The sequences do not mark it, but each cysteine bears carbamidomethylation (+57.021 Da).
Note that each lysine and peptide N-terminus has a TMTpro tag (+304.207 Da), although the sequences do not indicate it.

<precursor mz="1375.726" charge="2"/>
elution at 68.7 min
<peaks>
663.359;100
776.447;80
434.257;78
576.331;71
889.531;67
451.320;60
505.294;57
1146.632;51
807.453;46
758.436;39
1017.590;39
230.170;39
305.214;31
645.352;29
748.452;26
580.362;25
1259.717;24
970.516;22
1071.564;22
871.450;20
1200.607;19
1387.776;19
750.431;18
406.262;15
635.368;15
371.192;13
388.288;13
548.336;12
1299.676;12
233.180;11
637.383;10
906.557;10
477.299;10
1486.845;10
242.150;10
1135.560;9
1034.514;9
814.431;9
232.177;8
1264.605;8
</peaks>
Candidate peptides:
  EAASILQELQVETYGSM[Oxidation]EK, high, 99%
PTMs: oxidation on M17
Monoisotopic mass: 2749.4341 Da
Intensity explained: 92%
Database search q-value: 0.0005
From protein: 26S proteasome non-ATPase regulatory subunit 12 (PSMD12, O00232)
Protein positions: 161-179
Organism: Homo sapiens
Precursor neutral mass: 2749.437 Da
Stretches of unproven order: S16-M17
Explained peaks: {"internal LQ": 242.150, "tag ion": 305.214, "internal LQE": 371.192, "a1": 406.262, "b1": 434.257, "y1": 451.320, "a2": 477.299, "b2": 505.294, "a3": 548.336, "b3": 576.331, "y2": 580.362, "a4": 635.368, "b4-H2O": 645.352, "b4": 663.359, "a5": 748.452, "y4-CH4SO": 750.431, "b5-H2O": 758.436, "b5": 776.447, "y5-CH4SO": 807.453, "y4": 814.431, "y5": 871.450, "b6": 889.531, "y6-CH4SO": 970.516, "b7": 1017.590, "y6": 1034.514, "y7-CH4SO": 1071.564, "y7": 1135.560, "b8": 1146.632, "y8-CH4SO": 1200.607, "b9": 1259.717, "y8": 1264.605, "y9-CH4SO": 1299.676, "b10": 1387.776, "b11": 1486.845}

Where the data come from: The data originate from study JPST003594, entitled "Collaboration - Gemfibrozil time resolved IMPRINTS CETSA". The sample was prepared from Homo sapiens. PC3 cells treated with gemfibrozil or DMSO, heat-challenged at several temperatures, soluble proteins digested, TMT16 labelled and pooled per temperature, fractionated offline, analysed on a Q Exactive. Experimental condition: strain: PC3; fraction: 8. Proteins were digested with trypsin. Run on Q Exactive, fragmented with HCD.